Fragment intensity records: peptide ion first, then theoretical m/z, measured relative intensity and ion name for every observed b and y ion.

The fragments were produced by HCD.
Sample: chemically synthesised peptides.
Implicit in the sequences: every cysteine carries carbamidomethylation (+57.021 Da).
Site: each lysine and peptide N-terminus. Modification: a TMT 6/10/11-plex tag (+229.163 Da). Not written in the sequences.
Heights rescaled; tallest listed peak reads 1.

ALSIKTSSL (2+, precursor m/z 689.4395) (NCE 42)
132.1019,0.030 <y1>;
219.1339,0.040 <y2>;
301.2073,0.990 <b1>;
414.2914,0.650 <b2>;
486.3363,0.340 <b5^2>;
501.3234,1.000 <b3>;
536.8602,0.150 <b6^2>;
580.3762,0.210 <b7^2>;
614.4075,0.370 <b4>;
623.8922,0.130 <b8^2>;
764.4716,0.360 <y5>;
877.5556,0.120 <y6>;
964.5876,0.330 <y7>;
1077.6716,0.190 <y8>

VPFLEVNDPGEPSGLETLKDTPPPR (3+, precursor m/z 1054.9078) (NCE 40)
175.1190,0.090 <y1>;
272.1717,0.080 <y2>;
329.2386,1.000 <b1>;
369.2245,0.130 <y3>;
426.2914,0.060 <b2>;
466.2773,0.610 <y4>;
520.3085,0.010 <y7^2>;
567.3250,0.850 <y5>;
573.3598,0.300 <b3>;
576.8505,0.020 <y8^2>;
627.3744,0.050 <y9^2>;
682.3519,0.070 <y6>;
686.4438,0.230 <b4>;
691.8957,0.020 <y10^2>;
776.9484,0.030 <y12^2>;
820.4645,0.020 <y13^2>;
868.9908,0.240 <y14^2>;
914.5549,0.090 <b6>;
933.5121,0.020 <y15^2>;
962.0229,0.020 <y16^2>;
1010.5493,0.200 <y17^2>;
1028.5978,0.070 <b7>;
1039.6097,0.060 <y7>;
1143.6248,0.230 <b8>;
1152.6938,0.060 <y8>;
1253.7415,0.120 <y9>;
1297.6990,0.020 <b10>;
1298.6992,0.010 <b20^2>;
1382.7841,0.080 <y10>;
1426.7416,0.020 <b11>;
1495.8682,0.030 <y11>;
1552.8896,0.050 <y12>;
1639.9216,0.050 <y13>;
1736.9744,0.200 <y14>;
1923.0385,0.030 <y16>

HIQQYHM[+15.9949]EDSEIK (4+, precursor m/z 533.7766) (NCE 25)
245.1835,0.100 <y2^2>;
304.6895,0.040 <b3^2>;
346.1891,0.010 <b6^3>;
367.2291,0.060 <b1>;
368.7188,0.020 <b4^2>;
376.2757,1.000 <y1>;
395.2008,0.040 <b7^3>;
438.2150,0.050 <b8^3>;
476.5573,0.230 <b9^3>;
480.3132,0.040 <b2>;
489.3598,0.500 <y2>;
505.5680,0.180 <b10^3>;
518.7799,0.050 <b6^2>;
548.5822,0.160 <b11^3>;
592.2976,0.040 <b7^2>;
608.3718,0.010 <b3>;
618.4024,0.070 <y3>;
656.8189,0.040 <b8^2>;
698.8344,0.010 <y9^2>;
705.4344,0.060 <y4>;
714.3324,0.190 <b9^2>;
736.4304,0.010 <b4>;
757.8484,0.210 <b10^2>;
762.8637,0.020 <y10^2>;
820.4614,0.020 <y5>;
822.3697,0.620 <b11^2>;
899.4937,0.020 <b5>;
949.5040,0.010 <y6>;
1036.5526,0.010 <b6>

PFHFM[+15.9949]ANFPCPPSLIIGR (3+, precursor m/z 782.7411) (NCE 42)
175.1190,0.270 <y1>;
232.1404,0.090 <y2>;
306.1788,0.750 <b3^2>;
345.2245,0.120 <y3>;
378.2423,0.130 <y7^2>;
379.7130,0.680 <b4^2>;
426.7687,0.200 <y8^2>;
453.2307,0.810 <b5^2>;
458.3085,0.120 <y4>;
474.2914,0.630 <b2>;
488.7492,0.220 <b6^2>;
545.7707,0.270 <b7^2>;
571.3926,0.120 <y5>;
611.3503,1.000 <b3>;
619.3049,0.040 <b8^2>;
658.4246,0.170 <y6>;
755.4774,0.430 <y7>;
758.4187,0.240 <b4>;
852.5302,0.810 <y8>;
905.4541,0.020 <b5>;
976.4912,0.020 <b6>;
1012.5608,0.150 <y9>;
1090.5342,0.030 <b7>;
1109.6135,0.570 <y10>;
1256.6820,0.040 <y11>;
1370.7250,0.020 <y12>

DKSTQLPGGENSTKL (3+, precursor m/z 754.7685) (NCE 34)
345.1971,0.090 <b1>;
351.7312,0.020 <b2^2>;
445.7710,0.140 <b4^2>;
489.3598,0.100 <y2>;
509.8003,1.000 <b5^2>;
566.3423,0.650 <b6^2>;
590.4075,0.110 <y3>;
614.8687,0.020 <b7^2>;
622.8560,0.010 <y10^2>;
643.3795,0.050 <b8^2>;
671.8902,0.040 <b9^2>;
677.4395,0.120 <y4>;
702.4550,0.010 <b2>;
736.4115,0.030 <b10^2>;
791.4824,0.120 <y5>;
793.4329,0.020 <b11^2>;
890.5347,0.040 <b4>;
920.5250,0.030 <y6>;
959.5541,0.040 <y14^2>;
977.5465,0.070 <y7>;
1018.5933,0.210 <b5>;
1034.5680,0.140 <y8>;
1131.6207,0.500 <y9>;
1244.7048,0.020 <y10>